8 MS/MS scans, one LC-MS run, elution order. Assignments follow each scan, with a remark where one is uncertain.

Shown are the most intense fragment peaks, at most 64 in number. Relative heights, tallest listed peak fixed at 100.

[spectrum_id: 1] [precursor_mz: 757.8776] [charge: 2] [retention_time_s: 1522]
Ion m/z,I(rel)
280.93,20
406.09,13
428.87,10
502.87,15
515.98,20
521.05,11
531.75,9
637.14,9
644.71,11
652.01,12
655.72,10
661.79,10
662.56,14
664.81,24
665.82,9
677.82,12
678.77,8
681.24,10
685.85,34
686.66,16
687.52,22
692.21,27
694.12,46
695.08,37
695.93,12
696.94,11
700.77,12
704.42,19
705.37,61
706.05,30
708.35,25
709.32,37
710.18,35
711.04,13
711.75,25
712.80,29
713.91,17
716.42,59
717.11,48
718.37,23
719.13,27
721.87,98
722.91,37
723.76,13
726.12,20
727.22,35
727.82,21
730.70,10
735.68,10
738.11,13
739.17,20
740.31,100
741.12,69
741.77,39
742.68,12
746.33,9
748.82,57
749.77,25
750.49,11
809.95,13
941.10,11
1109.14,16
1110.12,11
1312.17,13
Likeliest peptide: VSTNTAHVALDSN[Deamidated]GK
Confidence in the match: tentative
Peak labels:
- y4, 406.09
- y5, 521.05
- y7, 705.37
- y13++, 664.81
- y14++, 708.35
- prec-H2O++, 748.82

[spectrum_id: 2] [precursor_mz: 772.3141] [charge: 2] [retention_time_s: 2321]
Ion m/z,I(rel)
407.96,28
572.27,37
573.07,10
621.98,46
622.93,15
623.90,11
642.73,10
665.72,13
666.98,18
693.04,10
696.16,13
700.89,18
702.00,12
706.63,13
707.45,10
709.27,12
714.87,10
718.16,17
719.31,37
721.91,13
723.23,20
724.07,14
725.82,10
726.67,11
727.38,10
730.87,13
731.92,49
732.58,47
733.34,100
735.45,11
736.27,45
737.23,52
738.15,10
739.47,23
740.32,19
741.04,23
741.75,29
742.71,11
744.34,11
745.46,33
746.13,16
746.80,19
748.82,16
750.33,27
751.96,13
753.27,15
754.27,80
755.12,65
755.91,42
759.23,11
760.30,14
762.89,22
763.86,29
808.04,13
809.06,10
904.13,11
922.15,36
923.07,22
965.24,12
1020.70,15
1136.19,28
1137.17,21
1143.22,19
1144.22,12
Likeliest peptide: unassigned

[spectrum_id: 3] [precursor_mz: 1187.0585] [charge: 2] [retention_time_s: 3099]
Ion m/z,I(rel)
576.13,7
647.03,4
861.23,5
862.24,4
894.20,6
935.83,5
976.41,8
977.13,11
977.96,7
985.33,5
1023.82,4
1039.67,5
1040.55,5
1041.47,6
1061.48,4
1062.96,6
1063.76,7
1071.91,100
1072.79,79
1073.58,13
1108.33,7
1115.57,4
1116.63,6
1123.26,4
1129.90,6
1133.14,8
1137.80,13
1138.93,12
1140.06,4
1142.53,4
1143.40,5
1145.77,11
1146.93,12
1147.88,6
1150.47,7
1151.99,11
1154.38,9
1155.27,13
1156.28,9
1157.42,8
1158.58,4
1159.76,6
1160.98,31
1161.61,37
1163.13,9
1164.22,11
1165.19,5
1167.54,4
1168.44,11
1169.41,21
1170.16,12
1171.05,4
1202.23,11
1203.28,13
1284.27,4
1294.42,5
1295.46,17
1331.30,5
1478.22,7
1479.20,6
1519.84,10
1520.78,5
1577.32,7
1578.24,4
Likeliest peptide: NDPPSGNIVM[Oxidation]EPEDTLAGGSISR at M+1
Confidence in the match: firm
Peak labels:
- y6, 576.13
- y7, 647.03
- y9, 861.23
- y10, 976.41
- y12, 1202.23
- y13, 1331.30
- y21++, 1071.91
- b9, 894.20
- b11, 1170.16
- b11 isotope, 1171.05

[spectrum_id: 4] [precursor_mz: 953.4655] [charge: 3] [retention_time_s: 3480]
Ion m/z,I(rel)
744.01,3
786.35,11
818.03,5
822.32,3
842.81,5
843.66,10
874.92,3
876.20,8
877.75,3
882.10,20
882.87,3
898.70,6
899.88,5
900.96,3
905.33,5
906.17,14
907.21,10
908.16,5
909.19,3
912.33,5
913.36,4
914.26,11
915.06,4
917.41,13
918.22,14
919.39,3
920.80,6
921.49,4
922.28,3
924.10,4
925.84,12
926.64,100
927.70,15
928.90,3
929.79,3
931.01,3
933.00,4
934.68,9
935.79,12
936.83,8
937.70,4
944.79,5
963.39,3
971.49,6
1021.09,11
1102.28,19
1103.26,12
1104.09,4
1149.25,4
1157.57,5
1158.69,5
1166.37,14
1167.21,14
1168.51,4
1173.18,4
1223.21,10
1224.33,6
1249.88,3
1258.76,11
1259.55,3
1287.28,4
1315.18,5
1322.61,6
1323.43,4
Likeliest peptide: TLQALQYVQQNPDEVC[Carbamidomethyl]PAGWKP[Oxidation]GDK
Confidence in the match: tentative
Close rivals: TLQALQYVQQNPDEVC[Carbamidomethyl]PAGW[Oxidation]KPGDK, speculative
These differ only in where the modification sits.
Peak labels (top candidate):
- y15++, 843.66
- y18++, 1021.09
- y20++, 1166.37
- y21++, 1223.21
- y22++, 1258.76
- y23+++, 882.10
- b8, 917.41
- y14++ or y7-NH3, 786.35

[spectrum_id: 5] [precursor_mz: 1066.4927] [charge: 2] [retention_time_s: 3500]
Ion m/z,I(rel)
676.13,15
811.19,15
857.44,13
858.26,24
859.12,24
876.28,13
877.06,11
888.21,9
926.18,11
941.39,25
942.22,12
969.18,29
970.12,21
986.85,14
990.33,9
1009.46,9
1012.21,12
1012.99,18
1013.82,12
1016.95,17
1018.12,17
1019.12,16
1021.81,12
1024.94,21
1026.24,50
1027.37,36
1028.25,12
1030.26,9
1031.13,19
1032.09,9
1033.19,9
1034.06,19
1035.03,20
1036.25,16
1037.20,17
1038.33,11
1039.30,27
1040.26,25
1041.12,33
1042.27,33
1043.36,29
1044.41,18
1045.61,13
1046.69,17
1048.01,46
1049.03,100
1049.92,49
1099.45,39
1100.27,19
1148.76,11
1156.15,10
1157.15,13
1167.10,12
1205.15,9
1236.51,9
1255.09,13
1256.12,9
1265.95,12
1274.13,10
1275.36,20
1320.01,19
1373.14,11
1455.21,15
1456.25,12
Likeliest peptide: KEFGVDSLVDDDLGSDYEK at M+1
Confidence in the match: tentative
Peak labels:
- y7, 811.19
- y9, 1041.12
- b8, 876.28

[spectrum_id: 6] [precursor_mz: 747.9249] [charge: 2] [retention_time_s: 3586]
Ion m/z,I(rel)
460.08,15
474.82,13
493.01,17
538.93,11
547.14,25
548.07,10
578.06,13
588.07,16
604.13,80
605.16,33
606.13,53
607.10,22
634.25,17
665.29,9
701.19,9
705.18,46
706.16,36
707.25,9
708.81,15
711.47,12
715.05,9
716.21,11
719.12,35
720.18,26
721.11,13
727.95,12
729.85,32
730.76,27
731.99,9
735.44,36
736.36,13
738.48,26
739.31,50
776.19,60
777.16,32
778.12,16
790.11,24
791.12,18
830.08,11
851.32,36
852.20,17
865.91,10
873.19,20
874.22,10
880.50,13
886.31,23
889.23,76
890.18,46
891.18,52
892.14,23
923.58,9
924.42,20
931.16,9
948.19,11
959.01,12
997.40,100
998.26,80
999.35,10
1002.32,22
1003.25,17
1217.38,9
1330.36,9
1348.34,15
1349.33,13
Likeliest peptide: YDN[Deamidated]LVIATGSTVIK
Confidence in the match: good
Peak labels:
- y4, 460.08
- y5, 547.14
- y6, 604.13
- y7, 705.18
- y8, 776.19
- y9, 889.23
- b5, 606.13
- b6, 719.12
- b7, 790.11
- b8, 891.18
- b9, 948.19
- b13, 1348.34
- b5-H2O, 588.07
- b6-H2O, 701.19
- b8-H2O, 873.19
- b9-NH3, 931.16
- b12-H2O, 1217.38
- a5, 578.06
- y5 isotope, 548.07
- y6 isotope, 605.16
- b5 isotope, 607.10
- y8 isotope, 777.16
- y9 isotope, 890.18
- b8 isotope, 892.14
- b13 isotope, 1349.33

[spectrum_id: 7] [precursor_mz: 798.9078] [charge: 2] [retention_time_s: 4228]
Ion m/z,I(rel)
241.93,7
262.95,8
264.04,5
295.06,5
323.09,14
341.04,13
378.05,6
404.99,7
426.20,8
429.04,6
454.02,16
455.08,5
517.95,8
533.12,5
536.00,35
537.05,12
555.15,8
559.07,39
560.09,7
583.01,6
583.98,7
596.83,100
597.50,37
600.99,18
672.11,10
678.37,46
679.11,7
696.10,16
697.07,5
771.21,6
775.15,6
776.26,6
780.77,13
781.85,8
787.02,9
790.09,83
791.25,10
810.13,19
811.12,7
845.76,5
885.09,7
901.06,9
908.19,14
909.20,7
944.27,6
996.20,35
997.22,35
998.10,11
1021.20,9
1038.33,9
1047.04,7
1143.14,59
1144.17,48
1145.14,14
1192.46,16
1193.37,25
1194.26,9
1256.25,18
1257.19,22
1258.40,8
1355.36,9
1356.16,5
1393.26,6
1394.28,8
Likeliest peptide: PGSVIFWNYTLDGK
Confidence in the match: firm
Peak labels:
- y5, 533.12
- y6, 696.10
- y7, 810.13
- y8, 996.20
- y9, 1143.14
- y10, 1256.25
- y11, 1355.36
- y11++, 678.37
- b3, 241.93
- b4, 341.04
- b5, 454.02
- b6, 600.99
- b7, 787.02
- b8, 901.06
- b12, 1393.26
- y6-NH3, 679.11
- b4-H2O, 323.09
- b6-H2O, 583.01
- a5, 426.20
- prec-H2O++, 790.09
- b5 isotope, 455.08
- y6 isotope, 697.07
- y7 isotope, 811.12
- y9 isotope, 1144.17

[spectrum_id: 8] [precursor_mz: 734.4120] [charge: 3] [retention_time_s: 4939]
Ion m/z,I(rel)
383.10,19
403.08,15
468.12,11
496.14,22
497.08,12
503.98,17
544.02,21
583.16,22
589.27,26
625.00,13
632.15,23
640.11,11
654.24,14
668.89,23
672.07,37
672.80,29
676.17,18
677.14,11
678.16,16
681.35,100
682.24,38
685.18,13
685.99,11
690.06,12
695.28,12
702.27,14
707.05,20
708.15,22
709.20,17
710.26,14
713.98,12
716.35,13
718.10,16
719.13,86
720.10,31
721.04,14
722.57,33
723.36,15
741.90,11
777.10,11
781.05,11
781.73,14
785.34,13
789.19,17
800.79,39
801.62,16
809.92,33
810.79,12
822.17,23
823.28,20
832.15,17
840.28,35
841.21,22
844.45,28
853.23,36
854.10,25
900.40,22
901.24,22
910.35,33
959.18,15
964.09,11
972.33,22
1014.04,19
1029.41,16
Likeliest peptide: VALVLSGSLPSPFTISQTDLR
Confidence in the match: firm
Peak labels:
- y3, 403.08
- y5, 632.15
- y6, 719.13
- y10++, 589.27
- y12++, 681.35
- y15++, 809.92
- y16++, 853.23
- y17++, 910.35
- b4, 383.10
- b5, 496.14
- b6, 583.16
- b14++, 685.18
- b15++, 741.90
- b16++, 785.34
- b20++, 1014.04
- b9 or b17-H2O++, 840.28
- y6 isotope, 720.10

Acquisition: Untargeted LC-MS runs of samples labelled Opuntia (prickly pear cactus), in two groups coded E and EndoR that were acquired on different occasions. Digestion enzyme: trypsin. MS/MS fragmentation: CID. Fragment m/z values are accurate only to about 0.5.